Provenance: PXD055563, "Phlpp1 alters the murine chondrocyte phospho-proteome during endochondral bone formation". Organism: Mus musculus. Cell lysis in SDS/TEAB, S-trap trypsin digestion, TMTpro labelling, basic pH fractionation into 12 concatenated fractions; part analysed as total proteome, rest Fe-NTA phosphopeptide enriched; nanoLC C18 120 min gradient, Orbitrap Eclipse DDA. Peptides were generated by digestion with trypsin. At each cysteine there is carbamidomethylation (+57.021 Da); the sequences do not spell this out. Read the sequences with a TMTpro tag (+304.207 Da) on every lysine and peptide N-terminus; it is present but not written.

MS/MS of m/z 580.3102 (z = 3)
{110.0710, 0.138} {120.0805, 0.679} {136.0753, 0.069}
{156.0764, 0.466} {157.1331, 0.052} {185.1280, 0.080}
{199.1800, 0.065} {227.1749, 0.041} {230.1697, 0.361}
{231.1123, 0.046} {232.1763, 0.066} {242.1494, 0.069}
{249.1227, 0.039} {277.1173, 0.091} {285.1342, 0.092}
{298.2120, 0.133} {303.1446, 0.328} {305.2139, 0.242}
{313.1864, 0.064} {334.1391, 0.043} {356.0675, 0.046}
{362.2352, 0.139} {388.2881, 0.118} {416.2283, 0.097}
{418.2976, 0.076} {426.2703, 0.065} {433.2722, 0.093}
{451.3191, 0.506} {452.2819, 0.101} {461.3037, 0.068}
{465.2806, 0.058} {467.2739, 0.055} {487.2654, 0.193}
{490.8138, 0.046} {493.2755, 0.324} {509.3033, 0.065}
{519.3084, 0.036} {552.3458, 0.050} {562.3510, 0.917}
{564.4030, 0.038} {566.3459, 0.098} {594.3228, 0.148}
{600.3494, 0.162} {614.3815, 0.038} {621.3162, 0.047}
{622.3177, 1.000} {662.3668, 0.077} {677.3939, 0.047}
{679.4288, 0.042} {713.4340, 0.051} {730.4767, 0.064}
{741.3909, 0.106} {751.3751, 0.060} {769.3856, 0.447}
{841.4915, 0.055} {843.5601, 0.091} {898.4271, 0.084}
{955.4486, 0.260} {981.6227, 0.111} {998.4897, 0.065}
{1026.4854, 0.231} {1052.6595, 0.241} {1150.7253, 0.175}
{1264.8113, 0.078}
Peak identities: {"156.0764": "y1", "303.1446": "y2", "416.2283": "y3", "487.2654": "y4", "600.3494": "y5", "713.4340": "y6", "841.4915": "y8", "362.2352": "b1", "493.2755": "b2", "622.3177": "b3", "769.3856": "b4", "898.4271": "b5", "955.4486": "b6", "1026.4854": "b7", "285.1342": "y2-H2O", "751.3751": "b4-H2O", "465.2806": "a2", "594.3228": "a3", "741.3909": "a4", "998.4897": "a7", "157.1331": "int(AI-CO)", "185.1280": "int(AI)", "199.1800": "int(II-CO)", "227.1749": "int(II)", "242.1494": "int(GAI)", "249.1227": "int(EF-CO)", "277.1173": "int(EF)", "298.2120": "int(AII)", "334.1391": "int(FEG)", "110.0710": "imm H", "120.0805": "imm F", "305.2139": "whole tag"}
Sequences that fit: {"GMEFEGAIIALFH": "confident, 99%"}
Calculated mass: 1737.9085 Da
Intensity explained: 60%
Bonds covered: 12 of 12
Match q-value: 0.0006
Protein: Protein transport protein Sec61 subunit alpha isoform 1 (Sec61a1, P61620)
Position in protein: 206-218
Organism: Mus musculus
Observed mass: 1737.909 Da
Specificity: one end was not made by the enzyme
Order not fixed by the main ion series: none